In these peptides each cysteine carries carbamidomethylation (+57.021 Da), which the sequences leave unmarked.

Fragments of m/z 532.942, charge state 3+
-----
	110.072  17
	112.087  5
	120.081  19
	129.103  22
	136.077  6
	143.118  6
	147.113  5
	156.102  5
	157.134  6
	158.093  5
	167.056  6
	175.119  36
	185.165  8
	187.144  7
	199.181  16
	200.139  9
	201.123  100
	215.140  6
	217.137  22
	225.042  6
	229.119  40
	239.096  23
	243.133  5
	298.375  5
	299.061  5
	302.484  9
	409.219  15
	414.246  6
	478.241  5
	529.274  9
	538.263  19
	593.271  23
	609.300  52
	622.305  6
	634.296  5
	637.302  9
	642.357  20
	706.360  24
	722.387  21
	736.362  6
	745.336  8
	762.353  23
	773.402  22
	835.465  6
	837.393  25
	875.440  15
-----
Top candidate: QYRDAQLIAESFR, 0.99
PTMs: none
Chemical formula: C70H109N21O22
Share of listed intensity explained: 33%
Bond coverage: 7 of 12
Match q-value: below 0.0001
Protein: Cell division protein SepF (sepF, A0ACD4BAF6)
Residues: 74-86
Peak assignments:
imm(R-NH3): 112.09
imm(F): 120.08
imm(Y): 136.08
y(1)-NH3: 158.09
y(1): 175.12
y(3): 409.22
y(4): 538.26
y(5): 609.30
b(5): 634.30
y(6): 722.39
b(6)-NH3: 745.34
b(6): 762.35
y(7): 835.47
b(7): 875.44

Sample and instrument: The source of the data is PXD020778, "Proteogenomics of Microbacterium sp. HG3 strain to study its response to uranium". Derived from Microbacterium sp. Sample details: strain: HG3. Digestion of the proteins employed trypsin. Mass spectrometer: Q Exactive HF.